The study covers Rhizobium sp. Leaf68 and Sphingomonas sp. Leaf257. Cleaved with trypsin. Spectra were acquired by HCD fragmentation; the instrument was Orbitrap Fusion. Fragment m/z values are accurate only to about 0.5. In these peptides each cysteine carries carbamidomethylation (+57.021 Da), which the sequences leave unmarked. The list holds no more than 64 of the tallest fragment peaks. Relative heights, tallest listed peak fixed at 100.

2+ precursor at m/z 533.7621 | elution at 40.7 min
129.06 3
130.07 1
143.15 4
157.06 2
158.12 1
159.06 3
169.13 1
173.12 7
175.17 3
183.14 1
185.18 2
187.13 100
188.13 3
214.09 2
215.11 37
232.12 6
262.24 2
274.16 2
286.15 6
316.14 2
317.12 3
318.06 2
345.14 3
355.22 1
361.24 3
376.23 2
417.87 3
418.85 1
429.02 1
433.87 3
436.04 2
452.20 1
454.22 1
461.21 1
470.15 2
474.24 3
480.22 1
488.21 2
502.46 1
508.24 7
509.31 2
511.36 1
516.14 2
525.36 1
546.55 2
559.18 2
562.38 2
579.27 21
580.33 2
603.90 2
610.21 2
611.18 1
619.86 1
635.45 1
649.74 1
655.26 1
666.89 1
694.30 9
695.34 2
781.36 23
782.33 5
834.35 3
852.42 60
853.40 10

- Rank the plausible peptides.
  {"TLASDAFEGR": "99%"}

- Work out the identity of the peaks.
  y(1)-18 157.06; y(1) 175.17; a(2) 187.13; b(2) 215.11; y(2) 232.12; b(3) 286.15; a(4) 345.14; y(3) 361.24; b(5)-18 470.15; y(4) 508.24; y(4)+i 509.31; y(5) 579.27; y(5)+i 580.33; y(6) 694.30; y(6)+i 695.34; y(7) 781.36; y(7)+i 782.33; y(8)-18 834.35; y(8) 852.42; y(8)+i 853.40

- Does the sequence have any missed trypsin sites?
  None.

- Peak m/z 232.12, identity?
  Peak at m/z 232.12, assigned y(2): the last 2 residues (GR), charge 1+.